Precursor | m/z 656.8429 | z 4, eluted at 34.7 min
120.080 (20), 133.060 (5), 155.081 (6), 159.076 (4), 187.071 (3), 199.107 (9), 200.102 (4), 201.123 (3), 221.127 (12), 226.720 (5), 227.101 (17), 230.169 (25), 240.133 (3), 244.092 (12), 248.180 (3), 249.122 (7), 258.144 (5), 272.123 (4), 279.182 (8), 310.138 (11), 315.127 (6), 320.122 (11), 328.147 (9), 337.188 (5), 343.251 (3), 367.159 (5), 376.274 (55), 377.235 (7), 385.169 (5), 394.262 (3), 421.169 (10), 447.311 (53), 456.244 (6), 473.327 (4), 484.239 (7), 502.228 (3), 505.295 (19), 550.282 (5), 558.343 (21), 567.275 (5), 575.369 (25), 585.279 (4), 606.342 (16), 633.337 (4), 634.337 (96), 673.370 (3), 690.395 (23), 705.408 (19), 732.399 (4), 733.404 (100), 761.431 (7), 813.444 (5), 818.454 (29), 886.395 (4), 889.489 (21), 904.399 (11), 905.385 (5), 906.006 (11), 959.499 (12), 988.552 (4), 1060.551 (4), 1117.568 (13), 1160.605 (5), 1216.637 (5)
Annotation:
ion	m/z
y(1) +K[+229.1629]	376.274
y(2) +A	447.311
y(3) +Q	575.369
y(4) +D	690.395
y(5) +A	761.431
y(6) +G	818.454
y(7) +A	889.489
y(8) +V	988.552
b(1) +[+229.1629]-F	377.235
b(2) +Q	505.295
b(3) +E	634.337
b(4) +V	733.404
b(6) +PE	959.499
b(7) +T	1060.551
b(8) +G	1117.568
b(9) +V	1216.637
y(3)-NH3	558.343
y(4)-NH3	673.370
y(4)-NH3^2+	337.188
a(3)	606.342
a(4)	705.408
internal TG	159.076
internal AD	187.071
internal PE-CO	199.107
internal QA	200.102
internal PE	227.101
internal TGV-H2O	240.133
internal DQ	244.092
internal TGV	258.144
internal PET-H2O	310.138
internal ADQ	315.127
internal PET	328.147
internal PETG	385.169
internal SFAD	421.169
internal PETGV	484.239
imm. F	120.080
whole tag	230.169
ID: [+229.1629]-FQEVPETGVSFADVAGADQAK[+229.1629] (50%) or [+229.1629]-FQEVPETGVTFGDVAGADQAK[+229.1629] (40%)

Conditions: The specimen is from Arabidopsis thaliana. The sample: material: whole seedlings. Cleavage enzyme: trypsin. MS2 spectra: HCD, acquired on Q Exactive.